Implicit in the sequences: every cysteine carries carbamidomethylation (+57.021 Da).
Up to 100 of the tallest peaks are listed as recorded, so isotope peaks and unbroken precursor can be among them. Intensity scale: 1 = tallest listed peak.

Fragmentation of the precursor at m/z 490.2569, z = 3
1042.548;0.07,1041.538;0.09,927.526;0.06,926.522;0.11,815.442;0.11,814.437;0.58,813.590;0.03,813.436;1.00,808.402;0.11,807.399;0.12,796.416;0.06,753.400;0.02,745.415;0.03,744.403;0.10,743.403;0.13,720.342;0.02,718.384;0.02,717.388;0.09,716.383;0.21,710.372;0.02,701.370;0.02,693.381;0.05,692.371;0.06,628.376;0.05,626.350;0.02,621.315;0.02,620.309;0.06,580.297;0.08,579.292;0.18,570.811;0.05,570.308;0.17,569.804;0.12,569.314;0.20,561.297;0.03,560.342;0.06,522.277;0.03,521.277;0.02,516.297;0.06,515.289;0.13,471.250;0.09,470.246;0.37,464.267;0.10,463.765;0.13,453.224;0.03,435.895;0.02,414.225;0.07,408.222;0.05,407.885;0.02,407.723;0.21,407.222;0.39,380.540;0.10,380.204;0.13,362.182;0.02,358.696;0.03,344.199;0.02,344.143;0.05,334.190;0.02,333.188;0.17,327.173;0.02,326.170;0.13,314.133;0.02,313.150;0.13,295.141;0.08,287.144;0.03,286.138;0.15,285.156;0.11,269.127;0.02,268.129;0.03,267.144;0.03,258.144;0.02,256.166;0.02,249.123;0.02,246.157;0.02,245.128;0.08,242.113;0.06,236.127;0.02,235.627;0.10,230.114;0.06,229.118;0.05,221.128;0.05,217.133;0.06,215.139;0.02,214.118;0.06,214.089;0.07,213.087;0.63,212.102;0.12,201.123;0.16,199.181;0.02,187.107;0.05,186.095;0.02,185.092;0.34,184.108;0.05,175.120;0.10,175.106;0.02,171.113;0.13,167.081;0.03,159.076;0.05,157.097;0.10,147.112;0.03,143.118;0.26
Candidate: AGTTPDLPFVHSAR, firm, 99%
Mods: none
Formula: C65H101N19O20
Bond coverage: 11 of 13
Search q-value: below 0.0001
Observed mass: 1467.749 Da
Assignments:
mz,ion
159.076,int(GT)
175.120,y1
185.092,int(PD-28)
186.095,int(PD-28) isotope
201.123,int(DL-28)
212.102,b3-18
213.087,int(PD)
214.089,int(PD) isotope
217.133,int(PF-28)
229.118,int(DL)
230.114,b3
235.627,y4(2+)
236.127,y4(2+) isotope
245.128,int(PF)
246.157,y2
285.156,y5(2+)
313.150,b4-18
314.133,int(TPD)
326.170,int(PDL)
327.173,int(PDL) isotope
333.188,y3
334.190,y3 isotope
344.199,int(PFV)
358.696,y6(2+)
407.222,y7(2+)
407.723,y7(2+) isotope
408.222,y7(2+) 2nd isotope
453.224,y4-17
463.765,y8(2+)
464.267,y8(2+) isotope
470.246,y4
471.250,y4 isotope
521.277,y9(2+)
561.297,y10-17(2+)
569.314,y5
569.804,y10(2+)
570.308,y10(2+) isotope
570.811,y10(2+) 2nd isotope
716.383,y6
717.388,y6 isotope
796.416,y7-17
813.436,y7
814.437,y7 isotope
815.442,y7 2nd isotope
926.522,y8
927.526,y8 isotope
1041.538,y9
1042.548,y9 isotope

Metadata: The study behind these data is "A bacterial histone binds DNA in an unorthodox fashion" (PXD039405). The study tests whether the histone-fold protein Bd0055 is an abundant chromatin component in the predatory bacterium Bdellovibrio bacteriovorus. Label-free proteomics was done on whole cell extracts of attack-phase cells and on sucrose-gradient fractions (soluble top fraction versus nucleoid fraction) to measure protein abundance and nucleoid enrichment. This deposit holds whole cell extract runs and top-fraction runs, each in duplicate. Experimental condition: organism: Bdellovibrio bacteriovorus; material: cells; extract: whole cell extract; method: Q Exactive, HCD, 120 min gradient. Protein cleavage by trypsin. Fragmentation: HCD.